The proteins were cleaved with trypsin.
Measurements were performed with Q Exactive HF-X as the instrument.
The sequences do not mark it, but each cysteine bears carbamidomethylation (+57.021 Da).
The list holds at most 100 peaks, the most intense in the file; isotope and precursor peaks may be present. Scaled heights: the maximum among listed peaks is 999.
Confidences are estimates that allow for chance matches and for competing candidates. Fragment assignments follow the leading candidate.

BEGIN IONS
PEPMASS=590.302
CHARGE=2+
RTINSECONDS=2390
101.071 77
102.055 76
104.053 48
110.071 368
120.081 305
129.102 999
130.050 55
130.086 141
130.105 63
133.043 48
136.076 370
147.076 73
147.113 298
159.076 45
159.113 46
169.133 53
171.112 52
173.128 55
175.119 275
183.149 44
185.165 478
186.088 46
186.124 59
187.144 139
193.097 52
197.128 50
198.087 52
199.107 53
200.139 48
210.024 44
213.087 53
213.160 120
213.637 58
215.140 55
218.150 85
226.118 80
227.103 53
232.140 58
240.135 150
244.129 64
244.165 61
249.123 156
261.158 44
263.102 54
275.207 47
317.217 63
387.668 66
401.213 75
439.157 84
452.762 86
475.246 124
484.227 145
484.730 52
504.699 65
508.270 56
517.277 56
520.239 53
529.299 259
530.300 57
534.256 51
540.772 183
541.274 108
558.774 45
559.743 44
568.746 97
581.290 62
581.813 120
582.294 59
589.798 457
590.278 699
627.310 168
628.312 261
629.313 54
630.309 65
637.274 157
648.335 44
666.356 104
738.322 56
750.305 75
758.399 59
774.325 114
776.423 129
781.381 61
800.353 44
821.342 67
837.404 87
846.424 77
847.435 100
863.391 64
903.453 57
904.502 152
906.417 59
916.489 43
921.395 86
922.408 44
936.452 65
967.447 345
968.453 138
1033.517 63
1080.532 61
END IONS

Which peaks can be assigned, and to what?
  102.055 imm. E
  110.071 imm. H
  129.102 y1-18
  130.086 y1-17
  130.105 y1-18 iso1
  147.113 y1
  185.165 a2
  200.139 y2-18
  213.160 b2
  218.150 y2
  317.217 y3
  439.157 int(GEDH)
  484.227 y9^2
  484.730 y9^2 iso1
  529.299 y5
  530.300 y5 iso1
  540.772 y10^2
  541.274 y10^2 iso1
  666.356 y6
  781.381 y7
  863.391 b8
  967.447 y9
  968.453 y9 iso1
  1080.532 y10

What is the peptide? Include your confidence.
VLGEDHPDVAK
ID confidence: 99%

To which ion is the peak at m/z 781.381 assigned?
m/z 781.381 is assigned as y7, that is, the last 7 residues (DHPDVAK), charge 1+.

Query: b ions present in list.
b2 and b8.